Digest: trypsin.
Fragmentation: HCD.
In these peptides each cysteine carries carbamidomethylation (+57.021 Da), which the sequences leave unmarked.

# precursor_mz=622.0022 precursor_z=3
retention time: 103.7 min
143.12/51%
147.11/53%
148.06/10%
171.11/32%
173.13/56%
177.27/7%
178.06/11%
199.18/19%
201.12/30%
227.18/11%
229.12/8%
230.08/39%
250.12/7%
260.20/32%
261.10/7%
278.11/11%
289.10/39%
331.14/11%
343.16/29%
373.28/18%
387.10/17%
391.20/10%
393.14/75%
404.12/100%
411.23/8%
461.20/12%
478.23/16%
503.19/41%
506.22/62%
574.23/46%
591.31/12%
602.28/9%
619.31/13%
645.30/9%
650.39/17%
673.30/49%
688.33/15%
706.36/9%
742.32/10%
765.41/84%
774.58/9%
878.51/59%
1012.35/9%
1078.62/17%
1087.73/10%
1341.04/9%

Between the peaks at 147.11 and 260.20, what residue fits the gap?
The step is 113.09; leucine or isoleucine (L/I) has residue mass 113.08 and matches it.

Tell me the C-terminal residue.
K, lysine.

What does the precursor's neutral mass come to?
1862.985 Da, from (m/z − 1.00728) × 3.

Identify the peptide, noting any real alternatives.
AVCQDVLSLLDNYLIK
Probability correct: 99%

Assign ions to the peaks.
- 147.11: y(1)
- 260.20: y(2)
- 373.28: y(3)
- 650.39: y(5)
- 765.41: y(6)
- 878.51: y(7)
- 1078.62: y(9)
- 171.11: b(2)
- 331.14: b(3)
- 574.23: b(5)
- 673.30: b(6)
- 143.12: a(2)
- 645.30: a(6)
- 343.16: int(QDV)
- 391.20: int(NYL)
- 393.14: int(DNY)
- 404.12: int(CQD)
- 503.19: int(VCQD)
- 506.22: int(LDNY)